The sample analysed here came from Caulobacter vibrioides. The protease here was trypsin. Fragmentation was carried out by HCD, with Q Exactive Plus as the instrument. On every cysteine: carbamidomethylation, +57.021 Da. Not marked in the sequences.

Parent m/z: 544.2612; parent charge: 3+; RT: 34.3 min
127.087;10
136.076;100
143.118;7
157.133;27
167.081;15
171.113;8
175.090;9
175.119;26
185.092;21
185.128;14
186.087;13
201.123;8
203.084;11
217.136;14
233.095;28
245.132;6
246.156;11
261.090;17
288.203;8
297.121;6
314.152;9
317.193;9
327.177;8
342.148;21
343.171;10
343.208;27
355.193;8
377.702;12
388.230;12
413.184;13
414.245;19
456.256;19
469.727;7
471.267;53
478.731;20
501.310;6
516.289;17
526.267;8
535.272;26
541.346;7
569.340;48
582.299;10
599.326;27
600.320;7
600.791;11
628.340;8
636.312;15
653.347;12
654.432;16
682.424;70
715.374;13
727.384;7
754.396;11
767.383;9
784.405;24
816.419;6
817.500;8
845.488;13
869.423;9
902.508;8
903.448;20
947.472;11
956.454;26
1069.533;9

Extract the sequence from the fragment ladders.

Precursor: m/z 544.2612; charge: 3+; neutral mass: 1629.762 Da.

From a start of water plus a proton (19.018), the y ions read from the C-terminal end:
y1 175.119: +156.101 = R
y2 246.156: +71.037 = A
y3 317.193: +71.037 = A
y4 388.230: +71.037 = A
y5 516.289: +128.059 = Q
y6 653.347: +137.058 = H
y7 754.396: +101.049 = T
y8 869.423: +115.027 = D
y9 956.454: +87.031 = S
y10 1069.533: +113.079 = L/I
From: last y ion; to: whole peptide (MH+); difference: 561.24 = an unread stretch

From these steps alone: [gap 561.24]LSDTHQAAAR. I and L are not distinguished.

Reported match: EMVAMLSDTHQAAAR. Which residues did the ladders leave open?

561.24 = EMVAM (calculated 561.229)
Total: 1629.760 Da calculated, 1629.762 Da from the precursor.

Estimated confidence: 0.99
Fragment assignments: 175.12: y1 | 233.10: a2 | 246.16: y2 | 261.09: b2 | 317.19: y3 | 327.18: y6^2 | 342.15: b3-18 | 377.70: y7^2 | 388.23: y4 | 413.18: b4-18 | 469.73: y9-18^2 | 478.73: y9^2 | 516.29: y5 | 526.27: y10-18^2 | 535.27: y10^2 | 600.79: y11^2 | 636.31: y12^2 | 653.35: y6 | 754.40: y7 | 869.42: y8 | 956.45: y9 | 1069.53: y10
Probably mixed in: RADILLYGQQGPAAR (3+), giving 343.17: b3 | 414.25: y4 | 456.26: b4 | 471.27: y5 | 569.34: b5 | 599.33: y6 | 682.42: b6 | 727.38: y7 | 784.41: y8 | 845.49: b7 | 902.51: b8 | 947.47: y9